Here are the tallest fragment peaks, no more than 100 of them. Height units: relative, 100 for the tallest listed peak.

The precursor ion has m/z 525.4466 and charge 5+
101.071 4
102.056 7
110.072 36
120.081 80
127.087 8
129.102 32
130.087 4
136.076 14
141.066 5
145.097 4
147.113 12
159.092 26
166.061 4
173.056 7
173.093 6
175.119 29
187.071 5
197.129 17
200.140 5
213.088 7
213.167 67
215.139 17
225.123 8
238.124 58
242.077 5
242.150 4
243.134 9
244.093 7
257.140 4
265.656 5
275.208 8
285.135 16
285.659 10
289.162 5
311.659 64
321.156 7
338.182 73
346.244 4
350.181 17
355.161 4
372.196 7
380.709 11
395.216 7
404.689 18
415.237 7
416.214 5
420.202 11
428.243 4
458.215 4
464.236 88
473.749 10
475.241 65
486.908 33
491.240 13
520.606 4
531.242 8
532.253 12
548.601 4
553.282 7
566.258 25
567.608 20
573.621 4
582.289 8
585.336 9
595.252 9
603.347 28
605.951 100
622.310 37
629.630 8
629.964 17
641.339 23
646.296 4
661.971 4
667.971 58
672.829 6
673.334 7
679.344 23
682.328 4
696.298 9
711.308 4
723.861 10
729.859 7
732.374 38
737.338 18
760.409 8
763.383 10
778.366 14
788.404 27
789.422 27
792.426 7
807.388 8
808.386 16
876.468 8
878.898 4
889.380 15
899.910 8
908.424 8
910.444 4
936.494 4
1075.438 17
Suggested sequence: RRQEEIDYRPDGGAGDADFHYR - secure
Mods: none
Elemental formula: C111H163N37O38
Theoretical neutral mass: 2622.1960 Da
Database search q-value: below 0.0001
Fragment matches:
y1 175.119
y2 338.182
y3 475.241
y3(2+) 238.124
y4 622.310
y4(2+) 311.659
y5 737.338
y6(2+) 404.689
y15(3+) 566.258
b4(2+) 285.659
b5(2+) 350.181
b7(2+) 464.236
b9(3+) 416.214
b11(2+) 729.859
b11(3+) 486.908
b14(3+) 548.601
b15(3+) 567.608
b16(2+) 908.424
b16(3+) 605.951
b17(3+) 629.630
b18(3+) 667.971
y2-NH3 321.156
y3-NH3 458.215
b4-NH3 553.282
b5-NH3 682.328
b7-NH3 910.444
b13-NH3(2+) 778.366
b16-NH3(2+) 899.910
internal DG 173.056
internal DA 187.071
internal PD 213.088
internal EI-CO 215.139
internal EI-H2O 225.123
internal EI 243.134
internal AGD 244.093
internal FH-CO 257.140
internal FH 285.135
internal DYRP 532.253
immonium Q 101.071
immonium E 102.056
immonium H 110.072
immonium F 120.081
immonium Y 136.076
b17(3+) isotope 629.964

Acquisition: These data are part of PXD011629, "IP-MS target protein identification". Monoclonal antibodies were used to immunoprecipitate their target proteins from cell culture extracts, maize or zebrafish tissue lysates. The specific bands, identified by comparison with a negative antibody control on SDS-PAGE and Western blot, were excised and analysed by LC-MS/MS to identify the antigen. Sample conditions: material: SDS-PAGE gel band of immunoprecipitate; treatment: immunoprecipitation with monoclonal antibody; extract: antibody pull-down, in-gel digest. Digestion of the proteins employed trypsin. Fragmentation: HCD.